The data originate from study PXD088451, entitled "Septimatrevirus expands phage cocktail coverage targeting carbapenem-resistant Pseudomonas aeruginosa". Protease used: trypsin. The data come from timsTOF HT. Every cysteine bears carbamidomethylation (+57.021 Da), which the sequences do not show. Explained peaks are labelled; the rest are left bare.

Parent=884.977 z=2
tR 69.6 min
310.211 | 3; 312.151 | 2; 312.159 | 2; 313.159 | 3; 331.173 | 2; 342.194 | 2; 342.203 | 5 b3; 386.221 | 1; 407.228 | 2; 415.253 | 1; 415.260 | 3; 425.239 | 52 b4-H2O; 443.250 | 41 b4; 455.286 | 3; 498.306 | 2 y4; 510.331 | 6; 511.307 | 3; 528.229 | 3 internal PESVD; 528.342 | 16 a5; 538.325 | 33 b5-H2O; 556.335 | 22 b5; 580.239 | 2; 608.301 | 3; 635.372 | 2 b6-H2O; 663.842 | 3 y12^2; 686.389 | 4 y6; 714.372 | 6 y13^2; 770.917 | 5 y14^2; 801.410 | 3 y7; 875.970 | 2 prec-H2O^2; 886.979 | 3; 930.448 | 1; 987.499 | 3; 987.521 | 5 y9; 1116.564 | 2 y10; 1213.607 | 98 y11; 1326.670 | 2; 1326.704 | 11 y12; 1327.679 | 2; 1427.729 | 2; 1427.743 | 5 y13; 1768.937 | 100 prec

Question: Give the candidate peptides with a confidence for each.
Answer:
1. LDITLPESVDTSITHK	confident, 99%

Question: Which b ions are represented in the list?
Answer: b3, b4 and b5.